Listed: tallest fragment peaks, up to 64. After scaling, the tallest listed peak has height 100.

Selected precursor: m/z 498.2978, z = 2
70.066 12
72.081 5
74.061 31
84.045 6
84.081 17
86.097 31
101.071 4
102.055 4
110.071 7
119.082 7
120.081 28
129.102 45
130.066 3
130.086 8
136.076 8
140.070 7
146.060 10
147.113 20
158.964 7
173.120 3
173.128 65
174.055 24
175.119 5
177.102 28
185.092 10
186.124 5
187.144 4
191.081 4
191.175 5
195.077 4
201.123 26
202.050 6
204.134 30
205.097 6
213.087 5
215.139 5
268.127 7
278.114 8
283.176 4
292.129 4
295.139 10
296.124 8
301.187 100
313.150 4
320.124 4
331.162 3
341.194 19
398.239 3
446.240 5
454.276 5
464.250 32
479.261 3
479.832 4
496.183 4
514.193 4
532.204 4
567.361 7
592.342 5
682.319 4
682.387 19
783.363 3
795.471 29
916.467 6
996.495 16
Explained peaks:
- y1, 147.11
- y2, 204.13
- y3, 341.19
- y4, 454.28
- y5, 567.36
- y6, 682.39
- y7, 795.47
- y7^2+, 398.24
- b2, 201.12
- y1-H2O, 129.10
- y1-NH3, 130.09
- y2-H2O, 186.12
- a2, 173.13
- internal DILH, 479.26
- immonium K-NH3, 84.08
- immonium L/I, 86.10
- immonium H, 110.07
Rank 1: SILDILHGK (very high, 99%)
Modified residues: none
Bonds covered: 7 of 8
Measured neutral mass: 994.581 Da

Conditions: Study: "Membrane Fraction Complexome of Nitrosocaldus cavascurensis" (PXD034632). Sample source (organism): Candidatus Nitrosocaldus cavascurensis. Sample conditions: material: cell membrane fraction; medium: freshwater medium with 1 mM ammonium chloride and 1 mM pyruvate; setting: bioreactor batch culture at 68 °C, pH 7.0; extract: n-dodecyl-beta-D-maltoside solubilized membrane proteins, blue-native PAGE gel bands. The digestion used trypsin. Acquisition instrument: Q Exactive HF. Where isotope peaks gave a fragment's charge, it was converted to its singly charged m/z.